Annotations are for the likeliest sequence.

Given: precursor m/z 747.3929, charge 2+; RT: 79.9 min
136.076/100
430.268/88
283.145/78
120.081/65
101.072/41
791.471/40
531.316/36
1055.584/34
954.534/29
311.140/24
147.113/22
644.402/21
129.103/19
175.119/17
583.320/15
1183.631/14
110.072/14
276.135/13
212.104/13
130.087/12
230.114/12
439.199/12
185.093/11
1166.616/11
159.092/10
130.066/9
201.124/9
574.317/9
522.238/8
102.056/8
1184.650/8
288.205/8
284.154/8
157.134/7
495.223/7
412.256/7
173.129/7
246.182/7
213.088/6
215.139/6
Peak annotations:
imm. Y	136.076
y4	430.268
a2	283.145
imm. F	120.081
imm. Q	101.072
y7	791.471
y5	531.316
y9	1055.584
y8	954.534
b2	311.140
y1	147.113
y6	644.402
y1-H2O	129.103
y10-H2O++	583.320
y10	1183.631
internal FQ	276.135
internal QT-H2O	212.104
y1-NH3	130.087
internal QT	230.114
b3	439.199
internal PS	185.093
y10-NH3	1166.616
b4-H2O	522.238
y4-H2O	412.256
y2	246.182
internal LT	215.139
Candidates:
1) YFQTYFLTPSVK (99%)
Formula: C74H104N14O19 | Cleavages seen: 9 of 11 | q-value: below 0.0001 | Protein's organism: Homo sapiens | Measured neutral mass: 1492.771 Da | Order not fixed by the main ion series: Y1-F2, P9-S10

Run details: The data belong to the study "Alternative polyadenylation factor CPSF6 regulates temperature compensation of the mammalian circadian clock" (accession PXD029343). Biological source: Homo sapiens. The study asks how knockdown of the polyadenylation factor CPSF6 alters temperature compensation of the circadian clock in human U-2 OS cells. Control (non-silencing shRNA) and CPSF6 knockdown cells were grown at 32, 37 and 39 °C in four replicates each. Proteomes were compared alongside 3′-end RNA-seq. Sample details: strain: U-2 OS; material: cells. Proteolytic enzyme: trypsin. Peptides were fragmented with HCD and the spectra were recorded on Q Exactive HF.